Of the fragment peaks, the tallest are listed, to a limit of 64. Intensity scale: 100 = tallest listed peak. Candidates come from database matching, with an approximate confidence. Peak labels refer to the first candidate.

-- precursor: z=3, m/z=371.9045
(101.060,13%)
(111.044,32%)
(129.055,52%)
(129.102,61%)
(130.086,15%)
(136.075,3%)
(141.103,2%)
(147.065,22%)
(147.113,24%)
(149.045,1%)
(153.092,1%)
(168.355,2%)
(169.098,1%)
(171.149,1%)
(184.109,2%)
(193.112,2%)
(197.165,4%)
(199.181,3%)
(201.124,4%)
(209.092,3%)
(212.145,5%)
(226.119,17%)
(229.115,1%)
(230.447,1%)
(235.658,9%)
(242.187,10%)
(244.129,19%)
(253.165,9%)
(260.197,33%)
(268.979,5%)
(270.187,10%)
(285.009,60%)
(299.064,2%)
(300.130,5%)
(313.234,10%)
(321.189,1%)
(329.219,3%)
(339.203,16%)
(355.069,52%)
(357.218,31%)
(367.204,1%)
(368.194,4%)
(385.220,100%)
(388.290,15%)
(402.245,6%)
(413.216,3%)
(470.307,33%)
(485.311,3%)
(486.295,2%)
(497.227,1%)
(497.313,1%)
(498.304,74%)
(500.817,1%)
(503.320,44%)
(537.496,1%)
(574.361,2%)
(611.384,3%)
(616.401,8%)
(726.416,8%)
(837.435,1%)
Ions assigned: y1 +K = 147.113, y2 +L = 260.197, y3 +K = 388.290, y4 +D = 503.320, y5 +I = 616.401, b3 +IRD = 385.220, b3^2 = 193.112, b4 +I = 498.304, b5 +I = 611.384, b6 +D = 726.416, y1-H2O = 129.102, y1-NH3 = 130.086, y2-H2O = 242.187, y4-H2O = 485.311, y4-NH3 = 486.295, b2-NH3 = 253.165, b3-NH3 = 368.194, b3-H2O^2 = 184.109, a4 = 470.307, int(DK) = 244.129
Best candidate: IRDIIDKLK
Assignment confidence: high
Mods: none
Molecular formula: C50H92N14O14
Precursor mass error: -0.1 ppm
Cleavages seen: 6 of 8
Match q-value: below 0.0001
Precursor neutral mass: 1112.692 Da
Residues the ladder does not order: I1-D3

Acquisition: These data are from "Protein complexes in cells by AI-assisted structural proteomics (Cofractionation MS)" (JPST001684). The sample derives from Bacillus subtilis subsp. subtilis str. 168. B. subtilis 168 cells crosslinked in cell with DSSO or untreated, lysed, native size-exclusion co-fractionation, trypsin digestion, C18 cleanup; label-free LC-MS/MS on Q Exactive HF with Ultimate 3000, 90 min gradient; MaxQuant peak lists. Experimental condition: strain: 168. Cleavage enzyme: trypsin.